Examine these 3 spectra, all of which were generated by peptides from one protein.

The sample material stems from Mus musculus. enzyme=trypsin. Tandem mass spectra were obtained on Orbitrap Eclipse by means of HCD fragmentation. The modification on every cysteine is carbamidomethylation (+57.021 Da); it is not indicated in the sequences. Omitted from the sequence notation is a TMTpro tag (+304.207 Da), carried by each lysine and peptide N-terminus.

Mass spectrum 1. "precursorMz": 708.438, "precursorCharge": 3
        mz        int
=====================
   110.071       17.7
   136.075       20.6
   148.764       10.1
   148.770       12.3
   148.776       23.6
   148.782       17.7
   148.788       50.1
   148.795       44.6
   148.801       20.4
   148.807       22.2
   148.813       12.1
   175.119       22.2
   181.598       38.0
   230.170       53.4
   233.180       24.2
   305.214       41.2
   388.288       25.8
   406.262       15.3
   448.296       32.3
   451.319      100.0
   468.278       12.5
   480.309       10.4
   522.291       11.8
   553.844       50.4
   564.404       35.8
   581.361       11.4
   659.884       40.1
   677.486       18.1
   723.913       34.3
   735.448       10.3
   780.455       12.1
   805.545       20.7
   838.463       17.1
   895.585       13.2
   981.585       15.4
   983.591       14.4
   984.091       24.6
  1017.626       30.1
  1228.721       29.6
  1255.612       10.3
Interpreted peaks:
y1 +K	451.319
y2 +L	564.404
y3 +L	677.486
y4 +Q	805.545
y6 +PD	1017.626
y8 +PN	1228.721
b1 +T	406.262
b3 +GK	895.585
b3++	448.296
b5++ +PN	553.844
b7++ +PD	659.884
b8++ +Q	723.913
b9++ +L	780.455
tag ion	305.214
Potential peptides:
  TGKPNPDQLLK (secure)

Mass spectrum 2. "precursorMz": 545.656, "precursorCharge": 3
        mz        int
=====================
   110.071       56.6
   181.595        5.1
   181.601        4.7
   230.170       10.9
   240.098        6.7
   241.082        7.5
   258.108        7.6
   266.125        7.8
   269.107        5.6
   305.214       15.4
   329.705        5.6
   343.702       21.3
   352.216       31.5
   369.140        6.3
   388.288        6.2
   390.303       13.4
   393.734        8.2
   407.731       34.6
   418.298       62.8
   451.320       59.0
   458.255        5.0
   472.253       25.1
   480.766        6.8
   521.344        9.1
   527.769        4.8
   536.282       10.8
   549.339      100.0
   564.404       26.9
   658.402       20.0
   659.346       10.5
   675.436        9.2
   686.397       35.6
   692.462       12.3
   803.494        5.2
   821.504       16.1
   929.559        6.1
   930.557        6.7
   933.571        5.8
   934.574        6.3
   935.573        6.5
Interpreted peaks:
y1 +K	451.320
y2 +L	564.404
y3 +Q	692.462
y4 +E	821.504
b1 +L	418.298
b2 +M	549.339
b3 +H	686.397
b3++	343.702
b4++ +Q	407.731
b5++ +E	472.253
b6++ +Q	536.282
y3-NH3	675.436
y4-H2O	803.494
b6-NH3++	527.769
a1	390.303
a2	521.344
a3	658.402
int QE-H2O	240.098
int QE	258.108
int HQ	266.125
int MH	269.107
imm. H	110.071
tag ion	305.214
Potential peptides:
  LMHQEQLK (secure)

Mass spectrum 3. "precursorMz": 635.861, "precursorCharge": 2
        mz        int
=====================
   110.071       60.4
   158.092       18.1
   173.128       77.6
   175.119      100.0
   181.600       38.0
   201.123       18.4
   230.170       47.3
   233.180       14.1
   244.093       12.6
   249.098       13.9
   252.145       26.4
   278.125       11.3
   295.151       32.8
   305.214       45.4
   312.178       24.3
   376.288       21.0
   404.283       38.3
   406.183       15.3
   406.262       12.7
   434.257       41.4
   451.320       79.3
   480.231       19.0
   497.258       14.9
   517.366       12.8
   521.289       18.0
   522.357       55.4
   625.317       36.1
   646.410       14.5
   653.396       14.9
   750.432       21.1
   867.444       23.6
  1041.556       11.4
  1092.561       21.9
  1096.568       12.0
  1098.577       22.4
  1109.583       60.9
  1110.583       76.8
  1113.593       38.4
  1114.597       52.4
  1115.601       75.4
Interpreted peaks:
y1 +R	175.119
y2 +H	312.178
y4 +GQ	497.258
y5 +Q	625.317
y7 +LE	867.444
b1 +V	404.283
b2 +L	517.366
b3 +E	646.410
y1-NH3	158.092
y2-NH3	295.151
y4-NH3	480.231
a1	376.288
imm. H	110.071
tag ion	305.214
Potential peptides:
  VLEQGQHR (secure)

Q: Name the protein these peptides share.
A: 3-hydroxyanthranilate 3,4-dioxygenase (Haao, Q78JT3).

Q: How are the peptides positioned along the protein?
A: LMHQEQLK (26-33), VLEQGQHR (66-73), TGKPNPDQLLK (156-166).

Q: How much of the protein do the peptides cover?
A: 9% coverage, from 27 of 286 residues.